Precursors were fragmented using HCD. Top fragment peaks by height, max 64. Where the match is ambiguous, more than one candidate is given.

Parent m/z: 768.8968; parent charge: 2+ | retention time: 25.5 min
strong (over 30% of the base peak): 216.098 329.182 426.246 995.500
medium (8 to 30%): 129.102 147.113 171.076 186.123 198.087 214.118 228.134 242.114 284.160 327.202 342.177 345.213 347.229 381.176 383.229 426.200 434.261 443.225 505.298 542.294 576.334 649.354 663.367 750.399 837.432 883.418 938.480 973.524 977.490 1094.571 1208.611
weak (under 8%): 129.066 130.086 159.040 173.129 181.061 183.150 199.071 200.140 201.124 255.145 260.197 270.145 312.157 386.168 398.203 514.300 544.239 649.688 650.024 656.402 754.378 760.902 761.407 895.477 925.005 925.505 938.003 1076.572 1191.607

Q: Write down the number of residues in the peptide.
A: Residue count: 16.

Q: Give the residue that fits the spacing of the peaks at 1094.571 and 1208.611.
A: Observed 114.040, residue mass 114.043, matched to asparagine (N).

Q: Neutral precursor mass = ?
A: Applying (m/z − 1.00728) × 2 yields 1535.779 Da.

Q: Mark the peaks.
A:
y1-H2O: 129.102
y1-NH3: 130.086
y1: 147.113
int(SL-CO): 173.129
int(NV-CO): 186.123
b2-H2O: 198.087
b2-NH3: 199.071
int(NL-CO): 200.140
int(SL): 201.124
int(NV): 214.118
b2: 216.098
int(NL): 228.134
y2: 260.197
b3-NH3: 312.157
int(LNV): 327.202
b3: 329.182
int(NLN): 342.177
y3: 347.229
b4-NH3: 426.200
y4: 434.261
b4: 443.225
y5: 505.298
a5: 514.300
b5: 542.294
y6: 576.334
y7: 663.367
y8: 750.399
y9: 837.432
y10: 938.480
y11-H2O: 977.490
y11: 995.500
y12: 1094.571
y13: 1208.611

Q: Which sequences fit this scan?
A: TNLNVGTSSSAASSLK
Probability correct: 0.99
Also possible: none